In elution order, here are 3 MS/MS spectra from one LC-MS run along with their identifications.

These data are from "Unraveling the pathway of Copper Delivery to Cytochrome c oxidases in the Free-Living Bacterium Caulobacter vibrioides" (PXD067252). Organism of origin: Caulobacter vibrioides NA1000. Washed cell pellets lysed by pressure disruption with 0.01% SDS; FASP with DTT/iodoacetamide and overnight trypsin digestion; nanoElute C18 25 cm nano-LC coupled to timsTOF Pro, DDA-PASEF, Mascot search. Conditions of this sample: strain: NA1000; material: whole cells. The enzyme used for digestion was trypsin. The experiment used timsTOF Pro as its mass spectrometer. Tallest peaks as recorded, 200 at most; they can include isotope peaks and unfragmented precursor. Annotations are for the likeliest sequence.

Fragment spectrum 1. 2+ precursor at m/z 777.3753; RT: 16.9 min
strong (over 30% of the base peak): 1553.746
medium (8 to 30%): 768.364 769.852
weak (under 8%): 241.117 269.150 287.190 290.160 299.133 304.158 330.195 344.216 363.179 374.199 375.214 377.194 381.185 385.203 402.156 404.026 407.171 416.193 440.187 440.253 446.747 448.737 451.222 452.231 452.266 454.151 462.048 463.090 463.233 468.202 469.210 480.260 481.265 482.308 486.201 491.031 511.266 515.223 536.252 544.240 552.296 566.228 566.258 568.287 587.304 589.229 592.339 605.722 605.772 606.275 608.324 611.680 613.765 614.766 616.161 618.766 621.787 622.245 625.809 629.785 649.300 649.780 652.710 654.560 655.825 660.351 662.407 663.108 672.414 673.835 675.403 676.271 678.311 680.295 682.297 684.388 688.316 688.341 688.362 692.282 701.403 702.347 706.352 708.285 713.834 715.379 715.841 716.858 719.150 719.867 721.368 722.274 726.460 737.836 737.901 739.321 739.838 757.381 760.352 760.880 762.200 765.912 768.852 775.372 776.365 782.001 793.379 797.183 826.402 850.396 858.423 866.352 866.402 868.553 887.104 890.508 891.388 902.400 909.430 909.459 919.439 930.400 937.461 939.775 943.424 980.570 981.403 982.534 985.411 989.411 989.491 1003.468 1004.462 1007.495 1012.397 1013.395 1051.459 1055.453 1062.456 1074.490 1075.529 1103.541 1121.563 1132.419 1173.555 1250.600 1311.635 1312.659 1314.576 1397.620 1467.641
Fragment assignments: 304.158 (y2 +ER) | 451.222 (y3 +F) | 566.258 (y4 +D) | 680.295 (y5 +N) | 866.402 (y7 +SV) | 1003.468 (y8 +H) | 1074.490 (y9 +A) | 1173.555 (y10 +V) | 655.825 (y11 2+ +H) | 719.867 (y12 2+ +K) | 381.185 (b3 +DKH) | 480.260 (b4 +V) | 688.362 (b6 +AH) | 775.372 (b7 +S) | 1103.541 (b10 +VND) | 1250.600 (b11 +F) | 625.809 (b11 2+) | 363.179 (b3-H2O) | 463.233 (b4-NH3) | 757.381 (b7-H2O) | 452.266 (a4) | 1075.529 (a10) | 768.364 (p-H2O 2+) | 768.852 (p-NH3 2+) | 1553.746 (p) | 481.265 (b4 M+1)
Top candidate: DKHVAHSVNDFER, 0.99

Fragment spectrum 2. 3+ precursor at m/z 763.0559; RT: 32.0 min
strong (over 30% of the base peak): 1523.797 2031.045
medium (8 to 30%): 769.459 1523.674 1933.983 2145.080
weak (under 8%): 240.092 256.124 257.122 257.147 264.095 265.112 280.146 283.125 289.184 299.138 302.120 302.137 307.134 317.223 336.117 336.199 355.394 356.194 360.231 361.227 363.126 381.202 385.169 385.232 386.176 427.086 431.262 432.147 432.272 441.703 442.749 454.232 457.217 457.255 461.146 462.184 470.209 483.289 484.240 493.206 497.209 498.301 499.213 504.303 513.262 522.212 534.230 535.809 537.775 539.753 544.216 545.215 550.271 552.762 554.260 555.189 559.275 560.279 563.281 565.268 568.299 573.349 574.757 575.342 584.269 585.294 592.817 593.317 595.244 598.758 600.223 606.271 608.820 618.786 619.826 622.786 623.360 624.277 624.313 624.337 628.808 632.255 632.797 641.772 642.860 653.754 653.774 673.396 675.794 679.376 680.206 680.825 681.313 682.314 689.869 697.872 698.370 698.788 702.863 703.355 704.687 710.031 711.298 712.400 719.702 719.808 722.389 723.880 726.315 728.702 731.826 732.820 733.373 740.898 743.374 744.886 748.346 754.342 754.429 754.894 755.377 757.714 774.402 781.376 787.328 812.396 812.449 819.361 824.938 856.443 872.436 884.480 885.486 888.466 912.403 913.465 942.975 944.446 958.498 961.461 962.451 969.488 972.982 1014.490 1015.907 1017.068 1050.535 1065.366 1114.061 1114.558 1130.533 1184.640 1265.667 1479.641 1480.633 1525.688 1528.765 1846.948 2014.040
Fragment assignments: 289.184 (y3 +AAK) | 431.262 (y5 +AA) | 769.459 (y9) | 385.232 (y9 2+) | 884.480 (y10 +D) | 442.749 (y10 2+) | 1184.640 (y13 +DGK) | 592.817 (y13 2+) | 723.880 (y15 2+ +YV) | 774.402 (y16 2+ +T) | 888.466 (y18 2+ +EV) | 1846.948 (y19 +A) | 1933.983 (y20 +S) | 2031.045 (y21 +P) | 2145.080 (y22 +N) | 257.122 (b3 +AAN) | 1265.667 (y14-H2O) | 958.498 (y20-H2O 2+) | 2014.040 (y21-NH3) | 385.169 (int. PSAE) | 484.240 (int. PSAEV) | 593.317 (y13 2+ M+1)
Top candidate: AANPSAEVTYVDGKDPVAAAAAAK, 0.90

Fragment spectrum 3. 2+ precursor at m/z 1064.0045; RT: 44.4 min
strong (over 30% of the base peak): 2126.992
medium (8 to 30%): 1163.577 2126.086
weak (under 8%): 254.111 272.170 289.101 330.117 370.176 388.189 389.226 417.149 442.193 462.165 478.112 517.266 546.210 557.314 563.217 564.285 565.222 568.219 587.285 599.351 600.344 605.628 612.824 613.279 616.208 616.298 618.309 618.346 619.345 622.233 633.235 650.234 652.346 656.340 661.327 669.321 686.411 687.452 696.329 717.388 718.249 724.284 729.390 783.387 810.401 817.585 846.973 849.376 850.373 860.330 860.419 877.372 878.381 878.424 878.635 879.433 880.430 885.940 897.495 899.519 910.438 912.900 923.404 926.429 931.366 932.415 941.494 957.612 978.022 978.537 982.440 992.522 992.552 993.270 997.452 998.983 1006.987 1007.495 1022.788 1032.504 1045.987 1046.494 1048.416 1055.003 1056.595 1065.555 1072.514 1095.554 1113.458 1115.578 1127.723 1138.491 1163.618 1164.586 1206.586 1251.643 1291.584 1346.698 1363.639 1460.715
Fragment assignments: 618.346 (y6) | 878.424 (y8 +ME) | 1163.618 (y11 +TAI) | 462.165 (b5) | 563.217 (b6 +T) | 650.234 (b7 +S) | 877.372 (b9 +NL) | 600.344 (y6-H2O) | 729.390 (y7-H2O) | 860.419 (y8-H2O) | 1346.698 (y13-NH3) | 1460.715 (y14-NH3) | 860.330 (b9-NH3) | 1048.416 (b11-NH3) | 849.376 (a9) | 1055.003 (p-H2O 2+) | 2126.992 (p) | 619.345 (y6 M+1) | 878.381 (b9 M+1)
Top candidate: GAM[+15.9949]GETSNLSTAIMESLDGVK, 0.90